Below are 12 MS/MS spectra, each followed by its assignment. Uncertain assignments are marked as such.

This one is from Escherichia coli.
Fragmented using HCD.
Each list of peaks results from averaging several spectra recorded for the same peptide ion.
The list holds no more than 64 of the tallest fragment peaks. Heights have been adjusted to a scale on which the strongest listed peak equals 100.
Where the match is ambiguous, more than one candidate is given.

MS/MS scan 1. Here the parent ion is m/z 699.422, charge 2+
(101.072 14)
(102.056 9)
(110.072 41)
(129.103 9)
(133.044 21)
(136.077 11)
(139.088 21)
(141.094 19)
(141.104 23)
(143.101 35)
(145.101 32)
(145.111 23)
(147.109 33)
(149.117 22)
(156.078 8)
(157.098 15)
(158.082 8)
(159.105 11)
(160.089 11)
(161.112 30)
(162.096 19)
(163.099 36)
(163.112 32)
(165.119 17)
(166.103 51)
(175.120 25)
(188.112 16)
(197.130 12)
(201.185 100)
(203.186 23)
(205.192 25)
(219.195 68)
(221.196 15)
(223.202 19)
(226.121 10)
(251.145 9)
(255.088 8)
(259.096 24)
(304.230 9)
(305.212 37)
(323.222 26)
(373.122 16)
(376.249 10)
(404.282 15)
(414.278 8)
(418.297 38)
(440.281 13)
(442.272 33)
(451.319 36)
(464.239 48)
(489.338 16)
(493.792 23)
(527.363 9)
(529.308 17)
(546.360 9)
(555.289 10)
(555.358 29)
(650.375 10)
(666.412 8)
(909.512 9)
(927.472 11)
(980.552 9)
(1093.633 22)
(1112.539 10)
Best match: [+304.2054]-LAGWGASK[+304.2054] (confidence 0.90)
Elemental formula: C50[13C]14H104N16[15N]2O16 | Explained intensity: 12% | Species: Escherichia coli | Order not fixed by the main ion series: G5-S7
Marked peaks:
b1	418.297
cleaved tag	305.212
y1	451.319
b2	489.338
y6	909.512
b3	546.360
y7	980.552
y4	666.412

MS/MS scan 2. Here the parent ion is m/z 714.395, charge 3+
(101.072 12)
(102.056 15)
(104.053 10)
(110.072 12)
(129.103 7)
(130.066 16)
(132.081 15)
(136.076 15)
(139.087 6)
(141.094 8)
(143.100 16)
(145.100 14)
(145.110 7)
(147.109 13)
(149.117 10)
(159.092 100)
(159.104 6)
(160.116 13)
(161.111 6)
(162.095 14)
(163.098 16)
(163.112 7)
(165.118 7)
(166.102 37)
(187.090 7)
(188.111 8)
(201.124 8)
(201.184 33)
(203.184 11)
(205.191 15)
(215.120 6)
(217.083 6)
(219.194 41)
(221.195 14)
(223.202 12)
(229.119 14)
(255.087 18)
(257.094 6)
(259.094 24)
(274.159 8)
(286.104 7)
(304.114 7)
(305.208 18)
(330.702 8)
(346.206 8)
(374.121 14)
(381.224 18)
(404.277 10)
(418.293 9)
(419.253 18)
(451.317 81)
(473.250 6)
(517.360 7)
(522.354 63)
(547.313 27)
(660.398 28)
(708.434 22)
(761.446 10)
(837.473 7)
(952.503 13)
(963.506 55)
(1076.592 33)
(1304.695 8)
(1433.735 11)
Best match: [+304.2054]-NQLTSDLLDEWAK[+304.2054] (confidence 0.99)
Elemental formula: C81[13C]14H153N23[15N]2O30 | Explained intensity: 51% | Species: Escherichia coli | Order not fixed by the main ion series: S5-D6
Marked peaks:
immonium W	159.092
y1	451.317
y2	522.354
b6	963.506
b7	1076.592
b3	660.398
b2	547.313
y3	708.434
cleaved tag	305.208
b1	419.253
immonium E	102.056
int(DL)	229.119
y5	952.503
immonium Q	101.072
b10	1433.735
b4	761.446
y3-NH3^2	346.206
int(DL-CO)	201.124
b9	1304.695
y4	837.473
int(TSD-H2O)	286.104
int(TSD)	304.114

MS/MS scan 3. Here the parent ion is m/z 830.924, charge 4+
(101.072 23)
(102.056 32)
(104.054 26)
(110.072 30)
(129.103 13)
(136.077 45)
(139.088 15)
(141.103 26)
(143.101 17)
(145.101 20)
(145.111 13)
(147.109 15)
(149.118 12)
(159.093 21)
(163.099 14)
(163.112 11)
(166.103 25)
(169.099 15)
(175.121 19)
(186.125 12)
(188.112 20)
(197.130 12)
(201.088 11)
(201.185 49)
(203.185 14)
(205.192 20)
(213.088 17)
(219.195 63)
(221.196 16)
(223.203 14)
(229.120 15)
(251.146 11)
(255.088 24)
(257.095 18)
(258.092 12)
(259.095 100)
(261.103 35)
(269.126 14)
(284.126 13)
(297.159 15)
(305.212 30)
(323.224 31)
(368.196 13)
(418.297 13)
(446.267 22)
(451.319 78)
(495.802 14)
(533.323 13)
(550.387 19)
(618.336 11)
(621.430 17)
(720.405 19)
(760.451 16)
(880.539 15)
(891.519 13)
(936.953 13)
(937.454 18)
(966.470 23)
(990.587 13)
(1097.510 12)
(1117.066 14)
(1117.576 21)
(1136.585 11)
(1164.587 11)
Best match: [+304.2054]-LDVQFDNVEEAIAM[+15.9949]SAM[+15.9949]YAANHLK[+304.2054] (confidence 0.60)
Marked peaks:
y1	451.319
immonium Y	136.077
immonium E	102.056
cleaved tag	305.212
immonium H	110.072
immonium M	104.054
immonium Q	101.072
b4	760.451
b1	418.297
b2	533.323
b7	1136.585

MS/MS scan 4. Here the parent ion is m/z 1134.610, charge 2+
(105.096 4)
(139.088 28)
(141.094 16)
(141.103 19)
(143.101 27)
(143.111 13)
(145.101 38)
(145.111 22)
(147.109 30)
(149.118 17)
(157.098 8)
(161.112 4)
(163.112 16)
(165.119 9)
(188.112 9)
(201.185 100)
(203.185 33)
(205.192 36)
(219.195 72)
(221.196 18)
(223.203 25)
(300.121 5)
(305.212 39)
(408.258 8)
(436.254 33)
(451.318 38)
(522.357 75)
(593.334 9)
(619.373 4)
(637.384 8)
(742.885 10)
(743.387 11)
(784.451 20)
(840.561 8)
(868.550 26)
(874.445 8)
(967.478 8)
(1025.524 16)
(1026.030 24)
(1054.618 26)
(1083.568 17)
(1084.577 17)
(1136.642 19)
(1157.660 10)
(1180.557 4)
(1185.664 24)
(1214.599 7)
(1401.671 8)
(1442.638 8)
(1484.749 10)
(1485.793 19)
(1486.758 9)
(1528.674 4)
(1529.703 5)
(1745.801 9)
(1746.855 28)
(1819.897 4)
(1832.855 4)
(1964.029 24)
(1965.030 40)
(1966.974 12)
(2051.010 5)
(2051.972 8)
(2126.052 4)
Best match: [+304.2054]-MK[+304.2054]GEMPSDFDAK[+304.2054] (confidence 0.99)
Elemental formula: C78[13C]21H162N23[15N]3O29S2 | Explained intensity: 35% | Species: Escherichia coli | Order not fixed by the main ion series: G3-E4, P6-D8
Marked peaks:
y2	522.357
cleaved tag	305.212
y1	451.318
b1	436.254
b10	1746.855
b2	868.550
b4	1054.618
b5	1185.664
y4	784.451
y7+i	1084.577
y7	1083.568
b8^2+i	743.387
b8^2	742.885
a5	1157.660
b8	1484.749
y3	637.384
a1	408.258
a2	840.561
y8	1214.599
int(PSD)	300.121
y3-H2O	619.373

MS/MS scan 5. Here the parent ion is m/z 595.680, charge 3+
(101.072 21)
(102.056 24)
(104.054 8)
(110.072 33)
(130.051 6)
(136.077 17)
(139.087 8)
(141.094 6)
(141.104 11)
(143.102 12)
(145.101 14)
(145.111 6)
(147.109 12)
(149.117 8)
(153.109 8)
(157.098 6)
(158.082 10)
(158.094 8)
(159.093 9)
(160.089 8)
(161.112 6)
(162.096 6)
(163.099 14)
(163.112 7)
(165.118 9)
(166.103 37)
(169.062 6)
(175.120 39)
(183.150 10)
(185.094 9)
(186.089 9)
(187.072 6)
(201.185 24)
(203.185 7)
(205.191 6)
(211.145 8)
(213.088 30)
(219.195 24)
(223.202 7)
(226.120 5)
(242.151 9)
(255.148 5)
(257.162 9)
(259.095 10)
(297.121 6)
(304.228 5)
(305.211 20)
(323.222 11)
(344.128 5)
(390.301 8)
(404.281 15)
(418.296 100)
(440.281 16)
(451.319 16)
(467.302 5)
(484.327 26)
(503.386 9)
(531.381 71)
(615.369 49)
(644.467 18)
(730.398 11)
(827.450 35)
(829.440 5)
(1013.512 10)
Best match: [+304.2054]-LIIQGEPDMPIVR (confidence 0.99)
Elemental formula: C73[13C]7H137N20[15N]O22S | Explained intensity: 57% | Species: Escherichia coli | Order not fixed by the main ion series: G5-E6, P10-V12
Marked peaks:
b1	418.296
b2	531.381
y5	615.369
y1	175.120
y7	827.450
int(PD)	213.088
y4	484.327
immonium E	102.056
immonium Q	101.072
cleaved tag	305.211
b3	644.467
y6	730.398
int(PI-CO)	183.150
y9	1013.512
a2	503.386
int(IQ)	242.151
int(PD-CO)	185.094
int(QG)	186.089
y2-NH3	257.162
int(PI)	211.145
a1	390.301
immonium M	104.054
y1-NH3	158.094
int(GE)	187.072
int(GE-H2O)	169.062
y4-NH3	467.302
int(PDM)	344.128

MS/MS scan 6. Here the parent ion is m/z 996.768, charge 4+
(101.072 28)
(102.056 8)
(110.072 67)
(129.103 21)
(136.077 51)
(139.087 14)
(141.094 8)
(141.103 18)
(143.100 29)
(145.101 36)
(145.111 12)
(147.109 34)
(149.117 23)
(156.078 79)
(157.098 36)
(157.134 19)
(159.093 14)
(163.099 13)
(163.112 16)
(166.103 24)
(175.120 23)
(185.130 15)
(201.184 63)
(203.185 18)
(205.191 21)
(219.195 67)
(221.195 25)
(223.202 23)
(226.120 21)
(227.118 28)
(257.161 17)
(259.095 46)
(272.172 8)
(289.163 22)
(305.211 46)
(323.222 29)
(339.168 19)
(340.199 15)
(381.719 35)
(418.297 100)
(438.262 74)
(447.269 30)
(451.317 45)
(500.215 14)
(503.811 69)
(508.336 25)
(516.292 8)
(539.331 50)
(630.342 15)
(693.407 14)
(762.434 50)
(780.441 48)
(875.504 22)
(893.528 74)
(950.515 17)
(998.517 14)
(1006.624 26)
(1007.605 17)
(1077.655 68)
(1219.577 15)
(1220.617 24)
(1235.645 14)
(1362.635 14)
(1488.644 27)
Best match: [+304.2054]-TSSLSILAIAGVEPYQEK[+304.2054]PGEEYMNEAQLAH (confidence 0.90)
Elemental formula: C162[13C]14H279N43[15N]2O57S | Explained intensity: 35% | Species: Escherichia coli | Order not fixed by the main ion series: T1-L4, I9-E13, P14-K18, P19-Q28
Marked peaks:
y1	156.078
b6	893.528
b8	1077.655
immonium H	110.072
immonium Y	136.077
b5-H2O	762.434
b5	780.441
cleaved tag	305.211
immonium Q	101.072
y2	227.118
y13	1488.644
b7	1006.624
b6-H2O	875.504
y4-NH3^2	226.120
y3	340.199
y18^2	1219.577
b4	693.407
immonium E	102.056

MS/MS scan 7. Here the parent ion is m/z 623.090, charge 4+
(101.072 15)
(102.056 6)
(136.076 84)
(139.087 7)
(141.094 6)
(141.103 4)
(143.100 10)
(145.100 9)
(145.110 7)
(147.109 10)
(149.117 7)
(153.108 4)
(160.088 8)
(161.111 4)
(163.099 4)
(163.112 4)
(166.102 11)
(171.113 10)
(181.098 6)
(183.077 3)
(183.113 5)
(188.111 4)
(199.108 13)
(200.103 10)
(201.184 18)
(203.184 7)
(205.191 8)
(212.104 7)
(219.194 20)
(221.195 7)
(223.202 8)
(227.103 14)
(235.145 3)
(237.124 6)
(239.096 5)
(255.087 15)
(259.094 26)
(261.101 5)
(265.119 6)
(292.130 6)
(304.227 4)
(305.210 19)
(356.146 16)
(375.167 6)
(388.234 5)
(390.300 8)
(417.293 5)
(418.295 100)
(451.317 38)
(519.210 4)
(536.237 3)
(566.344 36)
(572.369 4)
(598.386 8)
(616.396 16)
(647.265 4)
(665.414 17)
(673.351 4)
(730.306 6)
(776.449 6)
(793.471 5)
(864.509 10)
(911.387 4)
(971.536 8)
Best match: [+304.2054]-LPTPEEYQTYVAQVDK[+304.2054] (confidence 0.99)
Elemental formula: C99[13C]14H177N25[15N]2O35 | Explained intensity: 67% | Species: Escherichia coli | Order not fixed by the main ion series: P2-T3, P4-E6, Y7-V11
Marked peaks:
b1	418.295
immonium Y	136.076
y1	451.317
y2	566.344
int(EE)	259.094
cleaved tag	305.210
y3	665.414
b3	616.396
int(PEE)	356.146
immonium Q	101.072
int(PE)	227.103
int(PT)	199.108
int(AQ)	200.103
y5	864.509
int(VA)	171.113
b3-H2O	598.386
b6	971.536
a1	390.300
int(TY)	265.119
int(TY-CO)	237.124
immonium E	102.056
int(YQ)	292.130
y4-NH3	776.449
int(PT-H2O)	181.098
y4	793.471
y4-H2O^2	388.234
int(PEEYQ)	647.265
int(PEEY)	519.210

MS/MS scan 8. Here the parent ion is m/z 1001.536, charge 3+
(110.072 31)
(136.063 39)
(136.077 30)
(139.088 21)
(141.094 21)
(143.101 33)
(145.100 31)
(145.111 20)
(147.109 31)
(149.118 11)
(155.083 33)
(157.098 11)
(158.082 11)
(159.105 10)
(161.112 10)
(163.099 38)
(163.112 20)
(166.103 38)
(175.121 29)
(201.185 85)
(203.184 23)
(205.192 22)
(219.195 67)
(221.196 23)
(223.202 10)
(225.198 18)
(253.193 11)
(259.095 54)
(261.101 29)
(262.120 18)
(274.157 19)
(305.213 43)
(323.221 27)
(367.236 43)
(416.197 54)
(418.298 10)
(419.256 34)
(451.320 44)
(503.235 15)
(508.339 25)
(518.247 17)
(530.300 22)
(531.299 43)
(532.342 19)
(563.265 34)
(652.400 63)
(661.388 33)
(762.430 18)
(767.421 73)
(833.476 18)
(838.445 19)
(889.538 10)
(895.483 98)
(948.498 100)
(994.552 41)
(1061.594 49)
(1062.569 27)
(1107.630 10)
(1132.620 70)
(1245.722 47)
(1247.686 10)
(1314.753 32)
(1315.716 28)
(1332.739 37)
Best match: [+304.2054]-NIETADLALSPGFN[+0.9840]FLVGAN[+0.9840]GSGK[+304.2054] (confidence 0.99)
Elemental formula: C120[13C]14H212N32[15N]2O43 | Explained intensity: 46% | Species: Escherichia coli | Order not fixed by the main ion series: P11-F15, G21-S22
Marked peaks:
b6	948.498
y7	895.483
y5	767.421
b8	1132.620
y4	652.400
b7	1061.594
b9	1245.722
y1	451.320
cleaved tag	305.213
y8	994.552
b10	1332.739
b1	419.256
b3	661.388
int(PG)	155.083
b10-H2O	1314.753
b10-NH3	1315.716
y2	508.339
y6	838.445
b2	532.342
b4	762.430
b5	833.476
int(VG)	157.098
y9	1107.630

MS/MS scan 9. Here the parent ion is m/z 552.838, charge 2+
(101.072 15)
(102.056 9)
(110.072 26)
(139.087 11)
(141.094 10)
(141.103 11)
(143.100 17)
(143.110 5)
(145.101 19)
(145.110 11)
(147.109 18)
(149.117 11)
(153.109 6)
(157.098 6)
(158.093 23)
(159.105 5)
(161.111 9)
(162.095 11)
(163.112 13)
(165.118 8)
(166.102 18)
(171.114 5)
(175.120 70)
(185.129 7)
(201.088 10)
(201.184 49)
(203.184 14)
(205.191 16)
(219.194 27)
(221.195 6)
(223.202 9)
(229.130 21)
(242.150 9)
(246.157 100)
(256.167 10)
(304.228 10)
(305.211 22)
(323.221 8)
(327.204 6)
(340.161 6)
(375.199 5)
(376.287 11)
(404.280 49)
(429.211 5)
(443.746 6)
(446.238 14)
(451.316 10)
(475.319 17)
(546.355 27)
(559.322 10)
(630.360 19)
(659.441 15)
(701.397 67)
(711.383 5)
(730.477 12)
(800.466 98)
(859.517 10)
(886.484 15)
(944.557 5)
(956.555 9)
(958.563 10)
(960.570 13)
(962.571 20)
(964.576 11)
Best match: [+304.2054]-VAALAEAR (confidence 0.99)
Elemental formula: C41[13C]7H85N14[15N]O14 | Explained intensity: 48% | Species: Escherichia coli | Order not fixed by the main ion series: none
Marked peaks:
y2	246.157
y1	175.120
y7	701.397
b1	404.280
b3	546.355
y1-NH3	158.093
cleaved tag	305.211
y2-NH3	229.130
y6	630.360
b2	475.319
b4	659.441
y4	446.238
b5	730.477
a1	376.287
y5	559.322
int(AAL)	256.167
int(AE)	201.088
b6	859.517
immonium E	102.056
int(AL)	185.129
int(AALA)	327.204
y3	375.199
y4-NH3	429.211

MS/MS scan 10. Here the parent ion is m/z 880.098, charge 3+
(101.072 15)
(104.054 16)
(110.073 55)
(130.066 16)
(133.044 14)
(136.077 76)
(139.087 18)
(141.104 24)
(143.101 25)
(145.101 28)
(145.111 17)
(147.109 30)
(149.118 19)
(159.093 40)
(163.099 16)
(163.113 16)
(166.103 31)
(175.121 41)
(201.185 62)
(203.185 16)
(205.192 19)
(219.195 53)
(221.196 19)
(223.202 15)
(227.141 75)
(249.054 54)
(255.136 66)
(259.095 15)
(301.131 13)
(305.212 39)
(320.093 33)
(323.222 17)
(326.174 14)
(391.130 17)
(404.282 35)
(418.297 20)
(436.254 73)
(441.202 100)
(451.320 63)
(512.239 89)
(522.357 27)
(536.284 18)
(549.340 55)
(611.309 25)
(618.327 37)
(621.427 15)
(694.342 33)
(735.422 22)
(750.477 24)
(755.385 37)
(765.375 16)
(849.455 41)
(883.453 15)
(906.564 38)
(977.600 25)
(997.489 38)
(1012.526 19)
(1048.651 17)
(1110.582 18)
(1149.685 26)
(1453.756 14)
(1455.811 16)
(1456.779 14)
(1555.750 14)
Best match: [+304.2054]-MIWNYAGN[+0.9840]C[+57.0215]LINQHSEINR (confidence 0.98)
Elemental formula: C107[13C]7H176N33[15N]O34S2 | Explained intensity: 33% | Species: Escherichia coli | Order not fixed by the main ion series: G7-L10, S15-N18
Marked peaks:
immonium Y	136.077
b1	436.254
b2	549.340
immonium H	110.073
y1	175.121
b4	849.455
immonium W	159.093
cleaved tag	305.212
y8	997.489
y6	755.385
y5	618.327
b3	735.422
b5	1012.526
y9	1110.582
immonium M	104.054
y7	883.453
immonium Q	101.072
immonium C(cam)	133.044
y13	1555.750

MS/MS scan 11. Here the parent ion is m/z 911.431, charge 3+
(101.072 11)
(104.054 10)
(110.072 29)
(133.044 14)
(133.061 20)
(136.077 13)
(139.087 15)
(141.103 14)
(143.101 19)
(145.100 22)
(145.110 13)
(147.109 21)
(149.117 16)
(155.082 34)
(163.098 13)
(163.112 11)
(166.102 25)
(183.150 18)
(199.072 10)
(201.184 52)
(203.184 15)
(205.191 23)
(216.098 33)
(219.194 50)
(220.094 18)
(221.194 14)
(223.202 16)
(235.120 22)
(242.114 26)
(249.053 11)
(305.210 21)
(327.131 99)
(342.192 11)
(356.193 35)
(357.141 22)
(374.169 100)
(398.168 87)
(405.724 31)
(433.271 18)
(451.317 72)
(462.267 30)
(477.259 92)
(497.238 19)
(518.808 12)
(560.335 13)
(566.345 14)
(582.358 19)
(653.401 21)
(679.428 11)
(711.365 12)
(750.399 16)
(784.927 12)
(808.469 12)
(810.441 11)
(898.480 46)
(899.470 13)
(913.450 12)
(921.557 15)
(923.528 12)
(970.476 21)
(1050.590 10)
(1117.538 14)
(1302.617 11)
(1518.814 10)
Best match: [+304.2054]-QTTDYGFGQSTC[+57.0215]VGIGGDPIPGSN (confidence 0.90)
Elemental formula: C109[13C]7H178N31[15N]O42S | Explained intensity: 20% | Species: Escherichia coli | Order not fixed by the main ion series: T2-D4, G8-Q9, S10-I20, P21-G22
Marked peaks:
y4	374.169
y4-NH3	357.141
cleaved tag	305.210
b6	970.476
y1	133.061
y2	220.094
b1	433.271
b4	750.399
b7	1117.538
immonium C(cam)	133.044
immonium Y	136.077
b5	913.450
immonium Q	101.072
b9	1302.617

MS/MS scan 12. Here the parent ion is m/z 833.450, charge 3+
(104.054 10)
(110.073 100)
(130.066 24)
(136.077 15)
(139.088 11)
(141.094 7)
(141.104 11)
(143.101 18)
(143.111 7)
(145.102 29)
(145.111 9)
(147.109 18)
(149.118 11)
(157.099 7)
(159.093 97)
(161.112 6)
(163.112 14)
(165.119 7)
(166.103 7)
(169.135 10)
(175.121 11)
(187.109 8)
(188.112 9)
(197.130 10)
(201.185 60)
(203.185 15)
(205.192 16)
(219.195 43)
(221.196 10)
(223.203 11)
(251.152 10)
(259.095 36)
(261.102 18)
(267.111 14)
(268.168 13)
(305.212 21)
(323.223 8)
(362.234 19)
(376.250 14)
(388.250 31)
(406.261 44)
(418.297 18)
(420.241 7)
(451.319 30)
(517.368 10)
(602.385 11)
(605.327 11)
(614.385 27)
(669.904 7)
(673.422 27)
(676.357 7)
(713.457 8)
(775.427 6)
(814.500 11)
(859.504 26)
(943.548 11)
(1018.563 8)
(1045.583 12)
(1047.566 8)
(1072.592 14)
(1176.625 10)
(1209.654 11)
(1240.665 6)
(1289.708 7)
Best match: [+304.2054]-TPVAWWMLHEETVYK[+304.2054] (confidence 0.99)
Elemental formula: C104[13C]14H176N26[15N]2O29S | Explained intensity: 53% | Species: Escherichia coli | Order not fixed by the main ion series: P2-V3
Marked peaks:
immonium H	110.073
immonium W	159.093
b1	406.261
int(EE)	259.095
y1	451.319
b4	673.422
y2	614.385
b5	859.504
cleaved tag	305.212
immonium Y	136.077
int(HE)	267.111
y6	1072.592
int(PVA)	268.168
b6	1045.583
y5	943.548
b3	602.385
y7	1209.654
y4	814.500
y7^2	605.327
int(PV)	197.130
int(PV-CO)	169.135
int(LH)	251.152
b7	1176.625
immonium M	104.054
y3	713.457
b8	1289.708